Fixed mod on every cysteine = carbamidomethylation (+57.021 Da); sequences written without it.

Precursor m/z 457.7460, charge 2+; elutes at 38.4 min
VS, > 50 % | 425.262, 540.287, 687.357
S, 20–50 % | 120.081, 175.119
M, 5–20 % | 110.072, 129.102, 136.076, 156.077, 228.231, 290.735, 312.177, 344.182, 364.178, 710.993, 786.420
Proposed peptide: AGVFDIHR 99%
PTMs: none
Molecular formula: C41H63N13O11
Matched intensity: 84%
Bonds covered: 6 of 7
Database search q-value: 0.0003
From protein: Cytochrome P450 (PV946_10310, A0AAP3YFF8)
Position in protein: 328-335
Species: Bacillus amyloliquefaciens
Ions assigned:
110.072: H immonium
120.081: F immonium
175.119: y1
312.177: y2
344.182: y5^2+
425.262: y3
540.287: y4
687.357: y5
786.420: y6

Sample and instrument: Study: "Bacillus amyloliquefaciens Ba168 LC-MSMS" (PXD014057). Species sampled: Bacillus amyloliquefaciens. Conditions of this sample: strain: Ba168 (CGMCC 6462); material: culture supernatant proteins; medium: inorganic nitrogen medium (glucose, ammonium sulfate); time: 72 h; extract: ammonium sulfate precipitate, tryptic digest. The digestion used trypsin. Spectra were acquired on Q Exactive.